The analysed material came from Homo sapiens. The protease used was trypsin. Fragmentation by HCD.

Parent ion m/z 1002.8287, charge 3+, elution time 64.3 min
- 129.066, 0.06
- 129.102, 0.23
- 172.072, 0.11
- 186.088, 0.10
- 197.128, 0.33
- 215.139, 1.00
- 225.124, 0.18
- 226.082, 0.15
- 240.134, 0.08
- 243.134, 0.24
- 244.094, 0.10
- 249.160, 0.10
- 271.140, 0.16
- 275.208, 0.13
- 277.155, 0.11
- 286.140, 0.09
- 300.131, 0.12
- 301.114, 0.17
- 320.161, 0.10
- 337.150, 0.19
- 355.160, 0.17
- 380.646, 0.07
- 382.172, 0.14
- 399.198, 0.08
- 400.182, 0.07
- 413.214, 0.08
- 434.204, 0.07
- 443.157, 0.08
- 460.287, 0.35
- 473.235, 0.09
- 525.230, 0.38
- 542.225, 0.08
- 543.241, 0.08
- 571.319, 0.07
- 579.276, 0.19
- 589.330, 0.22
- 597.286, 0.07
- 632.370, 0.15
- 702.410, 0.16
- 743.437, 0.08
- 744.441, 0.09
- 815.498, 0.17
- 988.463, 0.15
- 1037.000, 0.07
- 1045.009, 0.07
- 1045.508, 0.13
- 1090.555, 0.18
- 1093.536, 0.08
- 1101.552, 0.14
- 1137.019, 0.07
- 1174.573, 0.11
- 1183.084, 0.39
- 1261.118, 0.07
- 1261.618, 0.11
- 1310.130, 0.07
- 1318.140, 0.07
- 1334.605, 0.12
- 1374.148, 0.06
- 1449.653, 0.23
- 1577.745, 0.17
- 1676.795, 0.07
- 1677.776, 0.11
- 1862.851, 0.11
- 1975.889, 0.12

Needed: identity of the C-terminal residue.
The residue is lysine (K).

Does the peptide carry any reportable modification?
Yes, as follows: carbamidomethylation on C18.

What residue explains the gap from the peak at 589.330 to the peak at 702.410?
Subtraction gives 113.080, which matches the residue mass of leucine or isoleucine (L/I) (113.084).

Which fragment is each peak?
y(2) at 275.208 | y(4) at 460.287 | y(5) at 589.330 | y(6) at 702.410 | y(7) at 815.498 | y(9) at 1090.555 | y(11) at 1334.605 | y(12) at 1449.653 | y(13) at 1577.745 | y(14) at 1676.795 | y(17) 2+ at 988.463 | y(18) 2+ at 1045.009 | y(19) 2+ at 1101.552 | y(20) 2+ at 1183.084 | y(22) 2+ at 1261.118 | y(23) 2+ at 1318.140 | b(2) at 243.134 | b(5) at 543.241 | y(1)-H2O at 129.102 | y(5)-H2O at 571.319 | y(20)-NH3 2+ at 1174.573 | y(24)-NH3 2+ at 1374.148 | b(2)-H2O at 225.124 | b(5)-H2O at 525.230 | a(2) at 215.139 | int NG at 172.072 | int GQ at 186.088 | int EN-H2O at 226.082 | int EN at 244.094 | int YL-CO at 249.160 | int NGV at 271.140 | int YL at 277.155 | int NGQ at 300.131 | int ENG at 301.114 | int GVY at 320.161 | int NGQV at 399.198 | int ENGV at 400.182 | int INGQ at 413.214 | int NGVY at 434.204 | y(18) 2+ isotope at 1045.508 | y(22) 2+ isotope at 1261.618

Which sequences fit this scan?
EIENGVYLINGQVKDEDC[Carbamidomethyl]DLLEGQKK (prob. 99%)

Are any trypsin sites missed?
2, after K14 and K25.

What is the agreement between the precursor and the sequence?
Computed m/z 1002.8290, giving -0.3 ppm error.